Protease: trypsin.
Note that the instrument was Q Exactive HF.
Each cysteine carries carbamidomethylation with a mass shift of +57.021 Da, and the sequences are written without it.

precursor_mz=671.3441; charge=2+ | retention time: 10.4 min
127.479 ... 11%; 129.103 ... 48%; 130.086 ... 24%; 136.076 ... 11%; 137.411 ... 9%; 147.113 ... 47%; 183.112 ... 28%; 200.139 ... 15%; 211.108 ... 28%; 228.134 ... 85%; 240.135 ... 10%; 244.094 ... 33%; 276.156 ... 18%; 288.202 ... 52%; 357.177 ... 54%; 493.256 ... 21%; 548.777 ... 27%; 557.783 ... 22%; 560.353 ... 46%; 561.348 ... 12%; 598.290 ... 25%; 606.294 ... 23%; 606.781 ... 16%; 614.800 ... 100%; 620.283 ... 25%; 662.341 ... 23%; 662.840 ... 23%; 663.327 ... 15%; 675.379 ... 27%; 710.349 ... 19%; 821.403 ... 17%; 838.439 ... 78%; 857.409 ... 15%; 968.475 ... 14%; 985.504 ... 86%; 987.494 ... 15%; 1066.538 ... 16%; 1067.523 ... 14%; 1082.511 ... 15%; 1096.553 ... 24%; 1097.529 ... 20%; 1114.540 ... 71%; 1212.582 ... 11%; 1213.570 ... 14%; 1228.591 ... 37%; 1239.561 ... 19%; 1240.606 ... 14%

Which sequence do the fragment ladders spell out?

The precursor at m/z 671.3441, charge 2+, has a neutral mass of 1340.674 Da.

y ladder, read from the C-terminal end, beginning with water plus a proton (19.018):
y1 147.113: +128.095 = K
y2 276.156: +129.043 = E
y4 560.353: +284.197 = tentatively K + R, order unknown
y5 675.379: +115.026 = D
y6 838.439: +163.060 = Y
y7 985.504: +147.065 = F
y8 1114.540: +129.036 = E
y9 1228.591: +114.051 = N
Remaining mass between the last y ion and MH+: 113.09 = L/I

b series, N-terminal residue first, counted from a proton (1.007):
b2 228.134: +227.127 = tentatively A + R, or L/I + N, or Q + V, order unknown
b3 357.177: +129.043 = E
b(n) 1066.538: +709.361 = an open gap
Step from the last b ion to MH+ less water: 257.13 = tentatively A + W, or E + K, or R + T, order unknown

Together the steps give LNEFYD[284.197 Da]EK, with each open stretch written as its mass. Each L may be isoleucine.

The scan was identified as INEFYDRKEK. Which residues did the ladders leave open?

284.197: RK, 284.196 by calculation
Total: 1340.672 Da calculated, 1340.674 Da from the precursor.

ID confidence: very strong, 99%
Labelled peaks: {"129.103": "y1-H2O", "130.086": "y1-NH3", "136.076": "imm(Y)", "147.113": "y1", "200.139": "a2", "211.108": "b2-NH3", "228.134": "b2", "244.094": "int(NE)", "276.156": "y2", "357.177": "b3", "493.256": "y7²⁺", "548.777": "y8-H2O²⁺", "557.783": "y8²⁺", "560.353": "y4", "598.290": "b9²⁺", "606.294": "y9-NH3²⁺", "614.800": "y9²⁺", "662.341": "parent-H2O²⁺", "662.840": "parent-NH3²⁺", "675.379": "y5", "821.403": "y6-NH3", "838.439": "y6", "968.475": "y7-NH3", "985.504": "y7", "1066.538": "b8", "1096.553": "y8-H2O", "1097.529": "y8-NH3", "1114.540": "y8", "1228.591": "y9"}